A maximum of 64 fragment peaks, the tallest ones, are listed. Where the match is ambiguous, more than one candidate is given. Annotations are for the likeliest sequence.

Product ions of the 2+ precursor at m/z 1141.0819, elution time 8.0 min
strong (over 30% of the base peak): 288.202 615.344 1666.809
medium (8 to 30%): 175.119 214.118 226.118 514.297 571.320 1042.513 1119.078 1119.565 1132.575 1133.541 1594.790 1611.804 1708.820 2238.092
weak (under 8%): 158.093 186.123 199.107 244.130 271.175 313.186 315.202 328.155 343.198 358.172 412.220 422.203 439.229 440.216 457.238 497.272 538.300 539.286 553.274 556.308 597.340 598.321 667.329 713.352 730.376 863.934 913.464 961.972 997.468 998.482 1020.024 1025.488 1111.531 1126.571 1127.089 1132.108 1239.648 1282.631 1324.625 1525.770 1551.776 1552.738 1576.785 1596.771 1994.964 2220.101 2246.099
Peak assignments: y1 +R (175.119), y2 +I (288.202), y4 +PE (514.297), y5 +T (615.344), y6 +D (730.376), y9 +PQS (1042.513), y14 (1611.804), b3 +GSV (244.130), b4 +V (343.198), b5 +N (457.238), b6 +V (556.308), b12 (1239.648), b15 +PQS (1551.776), b16 +D (1666.809), y1-NH3 (158.093), y2-NH3 (271.175), y4-NH3 (497.272), y5-H2O (597.340), y5-NH3 (598.321), y9-NH3 (1025.488), y11-NH3 (1282.631), y14-NH3 (1594.790), y15-NH3 (1708.820), b3-H2O (226.118), b5-H2O (439.229), b5-NH3 (440.216), b6-H2O (538.300), b6-NH3 (539.286), a4 (315.202), int VN-CO (186.123), int PT (199.107), int VN (214.118), int VVN (313.186), int VNPT (412.220)
Candidates, best first:
1. GSVVNVNPTNTRPQSDTPEIR (prob. 99%)
Explained intensity: 71%; Bond coverage: 11 of 20; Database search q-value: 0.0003

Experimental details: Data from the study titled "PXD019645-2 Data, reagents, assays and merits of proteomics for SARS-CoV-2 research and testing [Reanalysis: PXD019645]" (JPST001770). Cell line proteomes, deep-scale with peptide fractionation; LC-MS/MS on an Orbitrap Fusion Lumos; reanalysed with MaxQuant. The digesting enzyme was trypsin. Acquisition was done on Orbitrap Fusion Lumos.